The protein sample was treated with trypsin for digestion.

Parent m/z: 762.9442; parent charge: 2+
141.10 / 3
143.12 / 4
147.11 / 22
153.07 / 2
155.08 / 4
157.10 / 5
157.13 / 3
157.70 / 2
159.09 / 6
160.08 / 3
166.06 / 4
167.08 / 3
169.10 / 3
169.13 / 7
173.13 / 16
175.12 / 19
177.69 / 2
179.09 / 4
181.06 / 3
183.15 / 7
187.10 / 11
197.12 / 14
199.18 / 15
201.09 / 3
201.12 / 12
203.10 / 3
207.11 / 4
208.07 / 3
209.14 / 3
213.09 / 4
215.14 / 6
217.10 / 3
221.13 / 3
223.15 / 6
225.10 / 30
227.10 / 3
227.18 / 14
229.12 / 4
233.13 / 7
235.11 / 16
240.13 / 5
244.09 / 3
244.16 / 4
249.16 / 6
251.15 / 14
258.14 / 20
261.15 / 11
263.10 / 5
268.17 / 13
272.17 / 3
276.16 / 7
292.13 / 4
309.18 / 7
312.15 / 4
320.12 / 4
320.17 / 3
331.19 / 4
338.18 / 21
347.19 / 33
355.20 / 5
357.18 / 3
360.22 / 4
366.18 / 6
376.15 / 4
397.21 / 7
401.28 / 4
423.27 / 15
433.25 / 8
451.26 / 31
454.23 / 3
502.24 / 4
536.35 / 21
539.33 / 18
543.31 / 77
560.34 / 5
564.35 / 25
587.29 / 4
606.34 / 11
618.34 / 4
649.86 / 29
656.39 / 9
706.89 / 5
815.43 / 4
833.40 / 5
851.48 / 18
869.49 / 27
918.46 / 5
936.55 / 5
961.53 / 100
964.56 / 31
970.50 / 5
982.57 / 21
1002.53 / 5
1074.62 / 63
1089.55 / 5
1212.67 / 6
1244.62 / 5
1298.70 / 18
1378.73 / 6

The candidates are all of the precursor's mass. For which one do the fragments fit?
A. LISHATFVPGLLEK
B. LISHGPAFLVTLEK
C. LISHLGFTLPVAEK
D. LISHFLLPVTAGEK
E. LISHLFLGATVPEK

(C)
Matched b and y ion counts: 10 for A, 9 for B, 15 for C, 8 for D and 10 for E.

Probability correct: 99%
Identified fragments: 961.53 y9, 543.31 y5, 1074.62 y10, 347.19 y3, 451.26 b4, 964.56 b9-H2O, 225.10 int(SH), 649.86 y12 2+, 869.49 b8, 564.35 b5, 147.11 y1, 338.18 int(ISH), 982.57 b9, 536.35 a5, 258.14 y2-H2O, 851.48 b8-H2O, 1298.70 y12, 173.13 int(IS-CO), 423.27 a4, 199.18 a2, 227.18 b2, 251.15 int(HL), 268.17 int(PVA), 201.12 int(IS), 606.34 y11 2+, 656.39 y6, 433.25 b4-H2O, 397.21 int(PVAE), 276.16 y2, 223.15 int(HL-CO), 215.14 int(TL), 320.17 int(ISH-H2O), 201.09 int(AE)